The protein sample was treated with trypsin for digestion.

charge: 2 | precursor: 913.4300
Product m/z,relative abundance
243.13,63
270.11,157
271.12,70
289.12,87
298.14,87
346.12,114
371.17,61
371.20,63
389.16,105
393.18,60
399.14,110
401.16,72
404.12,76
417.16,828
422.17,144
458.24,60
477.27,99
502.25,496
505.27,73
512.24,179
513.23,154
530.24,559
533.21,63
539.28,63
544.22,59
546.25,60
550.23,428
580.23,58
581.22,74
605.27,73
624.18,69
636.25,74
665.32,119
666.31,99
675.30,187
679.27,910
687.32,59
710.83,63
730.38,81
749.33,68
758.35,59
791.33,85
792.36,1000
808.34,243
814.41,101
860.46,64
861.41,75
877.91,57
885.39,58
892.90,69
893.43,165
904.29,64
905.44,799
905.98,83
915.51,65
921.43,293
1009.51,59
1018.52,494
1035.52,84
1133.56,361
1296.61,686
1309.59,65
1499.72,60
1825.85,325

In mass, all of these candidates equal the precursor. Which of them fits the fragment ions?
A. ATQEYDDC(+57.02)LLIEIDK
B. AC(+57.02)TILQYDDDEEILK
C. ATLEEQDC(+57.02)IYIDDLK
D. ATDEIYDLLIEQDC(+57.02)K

Option D. Totals of matched b and y ions: 1 for A, 2 for B, 1 for C and 13 for D.

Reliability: 0.99
Identified fragments: [(792.36, "y6"), (679.27, "y5"), (417.16, "b4"), (905.44, "y7"), (1296.61, "y10"), (530.24, "b5"), (502.25, "a5"), (1018.52, "y8"), (550.23, "y4"), (1133.56, "y9"), (1825.85, "parent"), (921.43, "b8"), (808.34, "b7"), (675.30, "b6-H2O"), (512.24, "b5-H2O"), (270.11, "b3-H2O"), (422.17, "y3"), (399.14, "b4-H2O"), (404.12, "internal QDC(+57.02)"), (505.27, "internal IYDL"), (243.13, "internal EI"), (533.21, "y4-NH3"), (877.91, "y14++")]